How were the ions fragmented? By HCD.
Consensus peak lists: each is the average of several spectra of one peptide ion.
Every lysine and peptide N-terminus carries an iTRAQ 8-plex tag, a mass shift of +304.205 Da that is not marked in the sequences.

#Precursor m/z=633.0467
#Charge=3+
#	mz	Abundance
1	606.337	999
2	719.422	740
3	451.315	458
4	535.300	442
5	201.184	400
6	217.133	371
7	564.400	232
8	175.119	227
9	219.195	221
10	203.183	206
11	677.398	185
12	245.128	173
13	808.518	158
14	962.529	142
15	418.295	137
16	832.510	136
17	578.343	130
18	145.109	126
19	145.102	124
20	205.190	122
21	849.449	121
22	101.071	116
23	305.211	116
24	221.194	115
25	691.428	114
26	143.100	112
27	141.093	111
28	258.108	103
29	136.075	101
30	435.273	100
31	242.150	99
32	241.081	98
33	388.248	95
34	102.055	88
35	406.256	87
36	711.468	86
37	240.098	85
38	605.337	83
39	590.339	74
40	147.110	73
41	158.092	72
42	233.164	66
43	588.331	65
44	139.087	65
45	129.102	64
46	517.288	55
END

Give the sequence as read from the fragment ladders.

The neutral mass is 1896.118 Da for the 3+ precursor at m/z 633.0467.

The y-ion series, read from the C-terminus, with a start of 19.018 (water plus a proton):
y1 451.315: +432.297 = K(+304.21)
y2 564.400: +113.085 = L/I
y3 711.468: +147.068 = F
y4 808.518: +97.050 = P
The gap from the last y ion to the whole peptide (MH+) is 1088.61, which corresponds to an unassigned stretch

b ions read from the N-terminal end; the starting point is a proton (1.007):
b1 406.256: +405.249 = T with the terminal +304.21
b2 535.300: +129.044 = E
b3 606.337: +71.037 = A
b4 719.422: +113.085 = L/I
b5 832.510: +113.088 = L/I

Across the two ladders, b 832.510 to the complement of y 808.518: 257.10 = maybe A + W, or E + Q; order not shown

Combined: TEALL[257.10]PFLK. These steps give only the mass of each gap. Any L could be I.

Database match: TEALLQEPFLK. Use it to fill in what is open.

- QE: calculated 257.101, observed 257.10
The whole peptide comes to 1896.118 Da, against 1896.118 measured.

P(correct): 99%
Peak identities: y1 = 451.315, y2 = 564.400, y3 = 711.468, y4 = 808.518, b1 = 406.256, b2 = 535.300, b3 = 606.337, b4 = 719.422, b5 = 832.510, b2-H2O = 517.288, b3-H2O = 588.331, a3 = 578.343, a4 = 691.428, int PF-CO = 217.133, int QE-H2O = 240.098, int LQ = 242.150, int PF = 245.128, int QE = 258.108, imm(Q) = 101.071, imm(E) = 102.055, cleaved tag = 305.211